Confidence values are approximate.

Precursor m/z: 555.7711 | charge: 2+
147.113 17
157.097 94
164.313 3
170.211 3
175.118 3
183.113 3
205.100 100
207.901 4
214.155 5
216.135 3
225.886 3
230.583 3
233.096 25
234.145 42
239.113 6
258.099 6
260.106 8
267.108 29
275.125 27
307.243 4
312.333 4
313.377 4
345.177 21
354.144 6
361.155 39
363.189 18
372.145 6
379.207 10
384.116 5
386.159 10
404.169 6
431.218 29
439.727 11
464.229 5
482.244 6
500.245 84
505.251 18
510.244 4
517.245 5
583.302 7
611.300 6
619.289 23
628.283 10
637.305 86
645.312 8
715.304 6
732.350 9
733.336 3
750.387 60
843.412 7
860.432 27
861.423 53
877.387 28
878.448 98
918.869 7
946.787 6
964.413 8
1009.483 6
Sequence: TMQIHHESK
How sure: 0.99
PTMs: none
Formula: C46H75N15O15S
Theoretical neutral mass: 1109.5288 Da
Precursor mass error: -1.0 ppm
Share of listed intensity explained: 79%
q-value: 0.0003
Neutral mass: 1109.528 Da
Residues whose order the peaks leave open: none
Peak annotations: 205.100 is a2 | 878.448 is y7 | 637.305 is y5 | 500.245 is y4 | 750.387 is y6 | 861.423 is y7-NH3 | 234.145 is y2 | 361.155 is b3 | 267.108 is int HE | 431.218 is y7-NH3++ | 877.387 is b7 | 275.125 is int HH | 860.432 is y7-H2O | 233.096 is b2 | 619.289 is y5-H2O | 345.177 is y3-H2O | 505.251 is y8++ | 363.189 is y3 | 147.113 is y1 | 439.727 is y7++ | 379.207 is int QIH | 386.159 is int HHE-H2O | 260.106 is int MQ | 583.302 is a5 | 354.144 is int HES | 611.300 is b5 | 239.113 is int HE-CO | 404.169 is int HHE | 1009.483 is y8 | 216.135 is y2-H2O

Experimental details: Organism of origin: Arabidopsis thaliana. The study maps the protein interaction landscape of the plant SnRK1 kinase complex in Arabidopsis. This part holds affinity purification–mass spectrometry runs of GSrhino-tagged SnRK1 subunits and interactors, expressed in cell cultures or seedlings, with some experiments using DSP cross-linking or digitonin. Proteins were digested with trypsin.